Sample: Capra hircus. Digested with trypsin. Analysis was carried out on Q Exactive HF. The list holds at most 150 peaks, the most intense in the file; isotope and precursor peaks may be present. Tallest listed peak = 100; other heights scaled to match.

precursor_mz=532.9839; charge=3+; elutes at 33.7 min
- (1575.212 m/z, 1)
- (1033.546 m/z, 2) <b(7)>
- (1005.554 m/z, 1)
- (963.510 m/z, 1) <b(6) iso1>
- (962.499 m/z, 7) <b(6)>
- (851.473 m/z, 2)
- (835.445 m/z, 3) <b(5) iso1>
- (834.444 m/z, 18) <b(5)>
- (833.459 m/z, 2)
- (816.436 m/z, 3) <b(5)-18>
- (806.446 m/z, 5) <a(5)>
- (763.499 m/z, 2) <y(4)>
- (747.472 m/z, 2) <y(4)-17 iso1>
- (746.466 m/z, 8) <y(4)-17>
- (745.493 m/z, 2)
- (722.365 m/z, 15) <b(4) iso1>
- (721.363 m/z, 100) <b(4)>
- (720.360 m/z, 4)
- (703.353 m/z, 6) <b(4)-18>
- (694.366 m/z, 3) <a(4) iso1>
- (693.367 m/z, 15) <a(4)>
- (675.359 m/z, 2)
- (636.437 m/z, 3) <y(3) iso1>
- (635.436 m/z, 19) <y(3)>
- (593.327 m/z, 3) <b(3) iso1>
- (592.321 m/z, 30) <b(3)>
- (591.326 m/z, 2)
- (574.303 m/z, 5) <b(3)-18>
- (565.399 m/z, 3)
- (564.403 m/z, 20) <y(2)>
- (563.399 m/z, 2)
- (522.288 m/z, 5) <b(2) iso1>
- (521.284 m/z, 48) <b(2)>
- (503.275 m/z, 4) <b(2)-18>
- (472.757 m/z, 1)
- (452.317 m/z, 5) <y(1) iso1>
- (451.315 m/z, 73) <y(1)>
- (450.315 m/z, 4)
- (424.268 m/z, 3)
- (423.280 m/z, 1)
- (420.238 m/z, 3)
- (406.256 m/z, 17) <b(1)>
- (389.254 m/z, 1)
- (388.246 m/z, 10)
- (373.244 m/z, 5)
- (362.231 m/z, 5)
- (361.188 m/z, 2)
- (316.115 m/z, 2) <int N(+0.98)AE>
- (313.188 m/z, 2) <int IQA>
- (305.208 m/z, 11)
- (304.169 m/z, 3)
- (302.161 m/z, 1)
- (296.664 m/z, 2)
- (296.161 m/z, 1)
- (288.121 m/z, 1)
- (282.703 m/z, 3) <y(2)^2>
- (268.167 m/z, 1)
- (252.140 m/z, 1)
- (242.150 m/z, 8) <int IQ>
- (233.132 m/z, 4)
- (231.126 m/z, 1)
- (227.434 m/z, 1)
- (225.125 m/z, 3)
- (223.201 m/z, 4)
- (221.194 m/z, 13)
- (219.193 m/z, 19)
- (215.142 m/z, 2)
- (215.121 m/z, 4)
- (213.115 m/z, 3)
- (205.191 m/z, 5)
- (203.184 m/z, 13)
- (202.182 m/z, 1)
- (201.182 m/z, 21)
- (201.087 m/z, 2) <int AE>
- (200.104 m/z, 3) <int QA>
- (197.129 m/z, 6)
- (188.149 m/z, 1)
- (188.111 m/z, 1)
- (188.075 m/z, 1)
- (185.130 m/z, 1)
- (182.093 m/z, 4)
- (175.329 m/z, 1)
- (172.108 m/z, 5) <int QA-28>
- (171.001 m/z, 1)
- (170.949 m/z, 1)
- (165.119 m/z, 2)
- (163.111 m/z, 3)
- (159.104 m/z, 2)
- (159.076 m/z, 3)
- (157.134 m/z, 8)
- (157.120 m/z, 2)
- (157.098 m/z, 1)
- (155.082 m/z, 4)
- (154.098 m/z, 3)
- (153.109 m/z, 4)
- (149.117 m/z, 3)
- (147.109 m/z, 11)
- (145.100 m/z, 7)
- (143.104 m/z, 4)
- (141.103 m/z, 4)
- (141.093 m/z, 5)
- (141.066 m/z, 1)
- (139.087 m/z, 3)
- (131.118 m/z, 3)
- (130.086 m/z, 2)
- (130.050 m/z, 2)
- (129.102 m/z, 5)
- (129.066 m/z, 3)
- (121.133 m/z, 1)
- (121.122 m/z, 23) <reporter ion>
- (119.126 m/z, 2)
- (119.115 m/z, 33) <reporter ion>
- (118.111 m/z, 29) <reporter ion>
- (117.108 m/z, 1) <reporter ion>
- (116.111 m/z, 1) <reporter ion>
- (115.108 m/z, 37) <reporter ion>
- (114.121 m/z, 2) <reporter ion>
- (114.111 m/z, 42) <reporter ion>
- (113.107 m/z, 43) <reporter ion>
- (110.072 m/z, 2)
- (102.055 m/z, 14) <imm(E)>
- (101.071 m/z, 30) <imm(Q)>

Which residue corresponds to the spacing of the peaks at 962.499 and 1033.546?
The match is alanine (A): gap 71.047, residue mass 71.037.

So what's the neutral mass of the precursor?
Result 1595.930 Da; calc: (m/z − 1.00728) × 3.

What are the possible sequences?
(+304.21)-TN(+0.98)AEIQAIK(+304.21) (confidence 99%)

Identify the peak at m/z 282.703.
The peak at m/z 282.703 is the ion y(2)^2, which here means the last 2 residues (IK), charge 2+.

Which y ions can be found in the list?
y1, y2, y3 and y4.

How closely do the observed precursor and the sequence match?
The theoretical value, m/z 532.9854, yields a relative error of -2.8 ppm.

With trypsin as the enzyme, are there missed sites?
No.